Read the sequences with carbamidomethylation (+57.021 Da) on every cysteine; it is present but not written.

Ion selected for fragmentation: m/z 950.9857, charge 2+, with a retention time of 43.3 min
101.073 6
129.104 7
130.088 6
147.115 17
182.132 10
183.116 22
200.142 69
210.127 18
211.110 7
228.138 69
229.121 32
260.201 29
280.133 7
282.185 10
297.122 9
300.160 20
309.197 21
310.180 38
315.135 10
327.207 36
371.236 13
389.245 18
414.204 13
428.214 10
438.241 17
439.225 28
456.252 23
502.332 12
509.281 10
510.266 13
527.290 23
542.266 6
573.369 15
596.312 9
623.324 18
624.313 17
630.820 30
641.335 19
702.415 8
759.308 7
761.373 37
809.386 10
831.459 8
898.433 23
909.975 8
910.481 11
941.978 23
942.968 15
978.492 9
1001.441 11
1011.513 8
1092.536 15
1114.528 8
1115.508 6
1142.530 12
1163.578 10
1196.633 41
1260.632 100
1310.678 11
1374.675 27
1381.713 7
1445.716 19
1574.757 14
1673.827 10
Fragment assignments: 147.115 y1+ +K | 260.201 y2+ +I | 389.245 y3+ +E | 502.332 y4+ +L | 573.369 y5+ +A | 702.415 y6+ +E | 831.459 y7+ +E | 978.492 y8+ +M[Oxidation] | 1092.536 y9+ +N | 1163.578 y10+ +A | 1260.632 y11+ +P | 630.820 y11++ | 1374.675 y12+ +N | 1445.716 y13+ +A | 1574.757 y14+ +E | 1673.827 y15+ +V | 228.138 b2+ +QV | 327.207 b3+ +V | 456.252 b4+ +E | 527.290 b5+ +A | 641.335 b6+ +N | 129.104 y1-H2O+ | 130.088 y1-NH3+ | 371.236 y3-H2O+ | 1196.633 y11-CH4SO+ | 1310.678 y12-CH4SO+ | 1381.713 y13-CH4SO+ | 210.127 b2-H2O+ | 211.110 b2-NH3+ | 309.197 b3-H2O+ | 310.180 b3-NH3+ | 438.241 b4-H2O+ | 439.225 b4-NH3+ | 509.281 b5-H2O+ | 510.266 b5-NH3+ | 623.324 b6-H2O+ | 624.313 b6-NH3+ | 101.073 a1+ | 200.142 a2+ | 941.978 p-H2O++ | 229.121 int. VE | 297.122 int. EAN-H2O | 300.160 int. VEA | 315.135 int. EAN | 414.204 int. VEAN
Sequence: QVVEANPANM[Oxidation]EEALEIK 99%
Modified residues: oxidation on M10
Formula: C80H133N21O30S
Theoretical neutral mass: 1899.9248 Da
Protein's organism: Carnobacterium divergens
Precursor neutral mass: 1899.957 Da
Looks chimeric with: IGDSDFQEIHPCESLR [z=2] - 761.373 y6+ | 898.433 y7+ | 1011.513 y8+ | 1142.530 b10+

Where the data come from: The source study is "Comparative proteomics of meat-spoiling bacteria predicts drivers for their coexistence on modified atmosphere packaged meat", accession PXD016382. Proteolytic enzyme: trypsin. Which instrument and fragmentation? Q Exactive HF-X and HCD.